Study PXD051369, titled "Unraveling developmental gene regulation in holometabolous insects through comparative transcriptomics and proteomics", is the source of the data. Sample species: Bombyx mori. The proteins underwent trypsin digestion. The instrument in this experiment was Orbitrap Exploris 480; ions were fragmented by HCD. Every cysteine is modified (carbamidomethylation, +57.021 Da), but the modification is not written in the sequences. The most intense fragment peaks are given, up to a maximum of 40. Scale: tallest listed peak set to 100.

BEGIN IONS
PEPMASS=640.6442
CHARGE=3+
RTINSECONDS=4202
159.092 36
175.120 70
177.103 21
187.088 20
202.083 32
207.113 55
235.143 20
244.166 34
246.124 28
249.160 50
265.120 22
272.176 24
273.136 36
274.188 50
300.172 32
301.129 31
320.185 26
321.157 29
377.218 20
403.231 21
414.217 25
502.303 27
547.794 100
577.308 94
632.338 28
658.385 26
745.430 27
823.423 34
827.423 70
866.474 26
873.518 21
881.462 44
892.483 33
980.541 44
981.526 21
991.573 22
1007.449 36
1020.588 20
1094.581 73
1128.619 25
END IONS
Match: SGGFM(+15.99)QTTPGIGMHVEVR
Assignment confidence: 0.90
Mods: oxidation on M5
Chemical formula: C81H130N24O26S2
Theoretical neutral mass: 1918.9030 Da
Bonds covered: 8 of 17
Taxon: Bombyx mori
Stretches of unproven order: S1-G3, F4-T8, P9-I11, G12-M13
Fragment assignments:
mz,ion
547.79,y10++
1094.58,y10
175.12,y1
827.42,y7
274.19,y2
202.08,b3
502.30,y4
320.19,y5++
414.22,y7++
403.23,y3